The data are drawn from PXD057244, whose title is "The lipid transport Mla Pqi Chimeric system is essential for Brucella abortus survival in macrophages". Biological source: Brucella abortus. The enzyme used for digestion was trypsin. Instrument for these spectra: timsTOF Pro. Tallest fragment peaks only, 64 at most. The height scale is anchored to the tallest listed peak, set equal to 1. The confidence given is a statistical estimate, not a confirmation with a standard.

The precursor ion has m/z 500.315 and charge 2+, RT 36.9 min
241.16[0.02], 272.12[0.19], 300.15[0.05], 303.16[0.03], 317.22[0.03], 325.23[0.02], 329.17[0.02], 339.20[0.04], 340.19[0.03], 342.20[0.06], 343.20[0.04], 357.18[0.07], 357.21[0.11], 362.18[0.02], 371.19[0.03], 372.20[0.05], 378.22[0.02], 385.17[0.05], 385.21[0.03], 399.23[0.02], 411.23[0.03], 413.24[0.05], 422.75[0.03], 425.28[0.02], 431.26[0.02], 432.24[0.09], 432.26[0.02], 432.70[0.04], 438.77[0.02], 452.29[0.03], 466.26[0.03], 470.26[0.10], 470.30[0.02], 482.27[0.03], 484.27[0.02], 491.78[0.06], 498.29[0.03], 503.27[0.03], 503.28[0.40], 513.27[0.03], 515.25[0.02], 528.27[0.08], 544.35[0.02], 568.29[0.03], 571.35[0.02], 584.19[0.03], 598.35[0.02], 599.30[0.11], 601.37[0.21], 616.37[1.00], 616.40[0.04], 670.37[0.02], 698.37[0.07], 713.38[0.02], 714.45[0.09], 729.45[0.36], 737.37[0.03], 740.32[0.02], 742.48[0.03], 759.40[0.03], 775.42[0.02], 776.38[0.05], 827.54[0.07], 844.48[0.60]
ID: ATLIGLGLNK - 0.90
PTMs: none
Elemental formula: C45H82N12O13
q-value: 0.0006
Neutral mass: 998.615 Da
Order not shown by the fragments: A1-T2, G7-K10
Fragment ions: 431.26 y4, 544.35 y5, 601.37 y6, 714.45 y7, 827.54 y8, 357.21 y3-17
Likely also present: GVDILADAVK [z=2] - 272.12 b3, 317.22 y3, 432.24 y4, 498.29 b5, 503.28 y5, 616.37 y6, 729.45 y7, 844.48 y8